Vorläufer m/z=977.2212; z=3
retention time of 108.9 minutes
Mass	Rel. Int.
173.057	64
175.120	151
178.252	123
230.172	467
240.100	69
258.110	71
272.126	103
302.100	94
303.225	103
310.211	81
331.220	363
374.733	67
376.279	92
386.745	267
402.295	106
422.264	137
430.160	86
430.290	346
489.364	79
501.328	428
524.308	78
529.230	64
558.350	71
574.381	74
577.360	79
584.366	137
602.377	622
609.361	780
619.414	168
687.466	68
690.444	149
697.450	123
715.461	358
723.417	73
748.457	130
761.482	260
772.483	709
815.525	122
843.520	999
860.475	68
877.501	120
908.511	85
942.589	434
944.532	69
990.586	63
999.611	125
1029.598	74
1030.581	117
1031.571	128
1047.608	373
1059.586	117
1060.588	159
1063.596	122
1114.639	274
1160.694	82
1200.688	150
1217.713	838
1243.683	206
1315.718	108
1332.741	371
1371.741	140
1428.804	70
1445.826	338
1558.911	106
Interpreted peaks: int(GD) 173.06 | y1 175.12 | tag ion 230.17 | int(EQ-H2O) 240.10 | int(EQ) 258.11 | int(VGD) 272.13 | int(GDE) 302.10 | a1 303.23 | y3++ 310.21 | b1 331.22 | y4++ 374.73 | a2 402.30 | int(GDEQ) 430.16 | b2 430.29 | b3 501.33 | y7++ 524.31 | a4 574.38 | b4-H2O 584.37 | b4 602.38 | y9++ 609.36 | y3 619.41 | a5 687.47 | b5-H2O 697.45 | b5 715.46 | y11++ 723.42 | y4 748.46 | b6 772.48 | a7 815.53 | b7 843.52 | y5-NH3 860.48 | y5 877.50 | y14++ 908.51 | b8 942.59 | y6 990.59 | b9 999.61 | y7-H2O 1029.60 | y7-NH3 1030.58 | y7 1047.61 | b10 1114.64 | y8 1160.69 | y9-NH3 1200.69 | y9 1217.71 | b11 1243.68 | y10-NH3 1315.72 | y10 1332.74 | b12 1371.74 | y11-NH3 1428.80 | y11 1445.83 | y12 1558.91
Putative peptide: [TMT6plex]-TVATLGAVGDEQILDGLGLEESK[TMT6plex]R (99%)
Modifications: a TMT 6/10/11-plex tag on the N-terminus and a TMT 6/10/11-plex tag on K23; Molecular formula: C121[13C]8H219N31[15N]2O43; Explained intensity: 85%; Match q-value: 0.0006; Protein match: Polyribonucleotide nucleotidyltransferase (pnp, B8FR00); Residues: 357-380; Taxon: Desulfitobacterium hafniense; Termini: one end was not made by the enzyme; Residues the ladder does not order: S22-K23

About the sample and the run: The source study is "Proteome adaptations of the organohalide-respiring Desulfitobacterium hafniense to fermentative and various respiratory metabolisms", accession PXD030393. Sample organism: Desulfitobacterium hafniense DCB-2. For digestion, trypsin was used. Which instrument and fragmentation? Orbitrap Fusion Lumos and HCD.